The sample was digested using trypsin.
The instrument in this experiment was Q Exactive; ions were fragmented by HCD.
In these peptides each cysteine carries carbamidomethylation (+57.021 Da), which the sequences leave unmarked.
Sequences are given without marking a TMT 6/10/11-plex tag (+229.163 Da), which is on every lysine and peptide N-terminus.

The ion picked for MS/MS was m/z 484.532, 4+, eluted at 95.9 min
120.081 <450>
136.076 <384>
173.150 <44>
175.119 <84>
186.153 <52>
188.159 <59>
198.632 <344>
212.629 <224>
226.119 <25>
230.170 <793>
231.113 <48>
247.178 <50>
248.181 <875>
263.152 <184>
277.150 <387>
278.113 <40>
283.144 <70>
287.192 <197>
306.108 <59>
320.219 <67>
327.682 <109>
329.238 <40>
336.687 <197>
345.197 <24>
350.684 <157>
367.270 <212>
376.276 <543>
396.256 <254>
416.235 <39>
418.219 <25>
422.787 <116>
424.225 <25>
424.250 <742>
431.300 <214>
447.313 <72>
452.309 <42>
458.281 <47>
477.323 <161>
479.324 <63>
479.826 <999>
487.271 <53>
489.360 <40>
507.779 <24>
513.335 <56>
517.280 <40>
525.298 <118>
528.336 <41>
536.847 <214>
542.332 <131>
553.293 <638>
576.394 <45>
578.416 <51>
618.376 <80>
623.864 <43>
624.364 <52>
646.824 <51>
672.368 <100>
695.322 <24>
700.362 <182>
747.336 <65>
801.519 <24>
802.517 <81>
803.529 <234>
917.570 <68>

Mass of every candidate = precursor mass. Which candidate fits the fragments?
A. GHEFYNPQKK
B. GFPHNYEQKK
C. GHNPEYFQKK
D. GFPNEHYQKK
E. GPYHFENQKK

GHEFYNPQKK, candidate A.

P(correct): 0.99
Labelled peaks: y1 (376.276), y2²⁺ (367.270), y3²⁺ (431.300), y4²⁺ (479.826), y4³⁺ (320.219), y5²⁺ (536.847), y6²⁺ (618.376), b1 (287.192), b2 (424.250), b2²⁺ (212.629), b3 (553.293), b3²⁺ (277.150), b4 (700.362), b4²⁺ (350.684), y3-NH3²⁺ (422.787), y5-NH3²⁺ (528.336), a2 (396.256), a3 (525.298), a4 (672.368), int PQ (226.119), int YN (278.113), immonium F (120.081), immonium Y (136.076), intact tag (230.170)